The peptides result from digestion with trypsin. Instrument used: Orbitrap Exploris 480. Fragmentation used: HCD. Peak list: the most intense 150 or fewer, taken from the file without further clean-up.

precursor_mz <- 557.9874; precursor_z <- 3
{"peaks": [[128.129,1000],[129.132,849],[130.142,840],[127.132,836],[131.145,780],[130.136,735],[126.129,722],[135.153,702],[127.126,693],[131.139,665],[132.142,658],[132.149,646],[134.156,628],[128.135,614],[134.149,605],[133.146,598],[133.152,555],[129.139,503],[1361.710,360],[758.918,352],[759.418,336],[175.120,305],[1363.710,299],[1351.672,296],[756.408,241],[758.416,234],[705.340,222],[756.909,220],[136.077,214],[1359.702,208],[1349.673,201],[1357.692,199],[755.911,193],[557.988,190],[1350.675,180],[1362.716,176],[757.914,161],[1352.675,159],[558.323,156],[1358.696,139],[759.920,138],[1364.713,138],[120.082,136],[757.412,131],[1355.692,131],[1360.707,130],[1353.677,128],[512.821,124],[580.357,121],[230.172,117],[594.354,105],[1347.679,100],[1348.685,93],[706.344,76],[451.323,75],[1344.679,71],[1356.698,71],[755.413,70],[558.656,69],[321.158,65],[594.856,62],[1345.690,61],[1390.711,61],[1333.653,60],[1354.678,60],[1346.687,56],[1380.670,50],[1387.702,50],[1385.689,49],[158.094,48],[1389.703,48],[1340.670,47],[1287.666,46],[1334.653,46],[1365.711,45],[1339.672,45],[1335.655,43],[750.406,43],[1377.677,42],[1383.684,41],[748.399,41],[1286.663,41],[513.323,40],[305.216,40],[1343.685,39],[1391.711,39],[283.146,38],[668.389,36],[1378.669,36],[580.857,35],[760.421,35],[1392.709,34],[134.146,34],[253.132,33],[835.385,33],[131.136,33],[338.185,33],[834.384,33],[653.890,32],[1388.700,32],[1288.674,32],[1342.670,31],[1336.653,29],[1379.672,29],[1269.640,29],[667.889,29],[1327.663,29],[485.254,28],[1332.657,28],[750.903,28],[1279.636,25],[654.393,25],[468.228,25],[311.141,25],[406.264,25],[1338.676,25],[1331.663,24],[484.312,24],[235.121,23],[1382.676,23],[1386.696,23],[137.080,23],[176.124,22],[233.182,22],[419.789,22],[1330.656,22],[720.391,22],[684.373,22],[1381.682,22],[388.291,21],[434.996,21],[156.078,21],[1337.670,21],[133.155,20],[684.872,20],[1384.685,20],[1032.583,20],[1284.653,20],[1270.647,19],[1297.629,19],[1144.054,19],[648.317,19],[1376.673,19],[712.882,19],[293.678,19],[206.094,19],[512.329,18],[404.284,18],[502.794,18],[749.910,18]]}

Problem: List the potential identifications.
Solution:
1. (+304.21)-TK(+304.21)EGYFYR (high)

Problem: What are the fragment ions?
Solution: imm F at 120.082, reporter ion at 126.129, reporter ion at 127.126, reporter ion at 127.132, reporter ion at 128.129, reporter ion at 128.135, reporter ion at 129.132, reporter ion at 129.139, reporter ion at 130.136, reporter ion at 130.142, reporter ion at 131.136, reporter ion at 131.139, reporter ion at 131.145, reporter ion at 132.142, reporter ion at 132.149, reporter ion at 133.146, reporter ion at 133.152, reporter ion at 133.155, reporter ion at 134.146, reporter ion at 134.149, reporter ion at 134.156, reporter ion at 135.153, imm Y at 136.077, imm Y 13C at 137.080, y_1-NH3 at 158.094, y_1 at 175.120, y_1 13C at 176.124, cleaved tag at 305.216, y_2-NH3 at 321.158, y_2 at 338.185, b_1 at 406.264, b_2++ at 419.789, y_3-NH3 at 468.228, b_3++ at 484.312, y_3 at 485.254, b_4++ at 512.821, b_4++ 13C at 513.323, p+++ at 557.988, p+++ 13C at 558.323, p+++ 13C2 at 558.656, b_5++ at 594.354, b_5++ 13C at 594.856, y_4 at 648.317, b_6++ at 667.889, b_6++ 13C at 668.389, y_5 at 705.340, y_5 13C at 706.344, y_6 at 834.384, y_6 13C at 835.385